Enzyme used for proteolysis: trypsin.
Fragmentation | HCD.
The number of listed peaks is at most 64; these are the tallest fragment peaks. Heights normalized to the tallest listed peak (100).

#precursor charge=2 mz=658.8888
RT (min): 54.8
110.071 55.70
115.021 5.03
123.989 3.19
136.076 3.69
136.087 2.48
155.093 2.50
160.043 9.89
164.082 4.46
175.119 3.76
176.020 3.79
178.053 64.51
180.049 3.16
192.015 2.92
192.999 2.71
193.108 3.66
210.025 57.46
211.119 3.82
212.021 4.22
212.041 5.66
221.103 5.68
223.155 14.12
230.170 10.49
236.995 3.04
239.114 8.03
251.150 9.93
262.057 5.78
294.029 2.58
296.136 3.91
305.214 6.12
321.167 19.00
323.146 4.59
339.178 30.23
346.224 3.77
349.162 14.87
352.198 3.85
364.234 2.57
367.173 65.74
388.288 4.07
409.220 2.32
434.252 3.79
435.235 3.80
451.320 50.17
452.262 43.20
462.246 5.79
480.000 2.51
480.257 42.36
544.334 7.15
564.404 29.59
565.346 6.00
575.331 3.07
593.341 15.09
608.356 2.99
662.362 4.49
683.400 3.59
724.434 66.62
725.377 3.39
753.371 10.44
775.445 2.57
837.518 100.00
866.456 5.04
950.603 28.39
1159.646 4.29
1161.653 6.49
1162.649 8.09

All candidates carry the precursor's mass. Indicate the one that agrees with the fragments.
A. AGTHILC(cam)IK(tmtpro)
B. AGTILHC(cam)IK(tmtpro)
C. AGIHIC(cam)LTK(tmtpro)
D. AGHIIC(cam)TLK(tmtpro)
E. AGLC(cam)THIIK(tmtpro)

AGTHILC(cam)IK(tmtpro), labeled A.

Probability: 99%
Ions assigned:
  110.071 H immonium
  211.119 internal-TH-CO
  221.103 internal-TH-H2O
  223.155 internal-HI-CO
  239.114 internal-TH
  251.150 internal-HI
  296.136 internal-GTH
  305.214 intact tag
  339.178 a4
  349.162 b4-H2O
  352.198 internal-THI
  364.234 internal-HIL
  367.173 b4
  409.220 internal-GTHI
  451.320 y1
  452.262 a5
  462.246 b5-H2O
  480.257 b5
  544.334 y6²⁺
  564.404 y2
  565.346 a6
  575.331 b6-H2O
  593.341 b6
  724.434 y3
  725.377 a7
  753.371 b7
  837.518 y4
  866.456 b8
  950.603 y5